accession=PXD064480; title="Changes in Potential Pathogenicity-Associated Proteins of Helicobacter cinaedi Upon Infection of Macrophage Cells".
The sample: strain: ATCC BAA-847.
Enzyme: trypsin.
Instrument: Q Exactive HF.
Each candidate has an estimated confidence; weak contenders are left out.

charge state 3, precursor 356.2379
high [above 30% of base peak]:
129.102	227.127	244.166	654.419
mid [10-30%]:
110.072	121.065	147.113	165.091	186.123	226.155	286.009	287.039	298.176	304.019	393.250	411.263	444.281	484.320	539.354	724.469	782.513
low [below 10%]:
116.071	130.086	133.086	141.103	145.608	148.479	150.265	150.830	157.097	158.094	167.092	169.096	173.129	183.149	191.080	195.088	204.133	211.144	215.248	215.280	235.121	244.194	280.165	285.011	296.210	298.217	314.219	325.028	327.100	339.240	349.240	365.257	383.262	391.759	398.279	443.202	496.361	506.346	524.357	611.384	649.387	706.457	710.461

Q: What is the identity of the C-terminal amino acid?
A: K, that is, lysine.

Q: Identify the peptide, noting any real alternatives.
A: VGKKPISIPK (0.99)

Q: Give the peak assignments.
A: 129.102 = a2, 130.086 = y1-NH3, 147.113 = y1, 157.097 = b2, 183.149 = internal PI-CO, 186.123 = internal GK, 211.144 = internal PI, 226.155 = y2-H2O, 244.166 = y2, 280.165 = internal PIS-H2O, 298.176 = internal PIS, 314.219 = internal GKK, 339.240 = y3-H2O, 391.759 = y7^2, 411.263 = internal PISI, 444.281 = y4, 484.320 = y9^2, 539.354 = y5-H2O, 654.419 = y6, 710.461 = b7, 782.513 = y7

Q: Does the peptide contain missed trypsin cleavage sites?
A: After K3; 1 in total.

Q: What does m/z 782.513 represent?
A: The m/z 782.513 peak is y7, meaning the last 7 residues (KPISIPK), charge 1+.

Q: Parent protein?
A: Large ribosomal subunit protein uL6 (rplF, A0AAI8MLN1), residues 4 to 13.

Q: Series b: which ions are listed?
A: b2 and b7.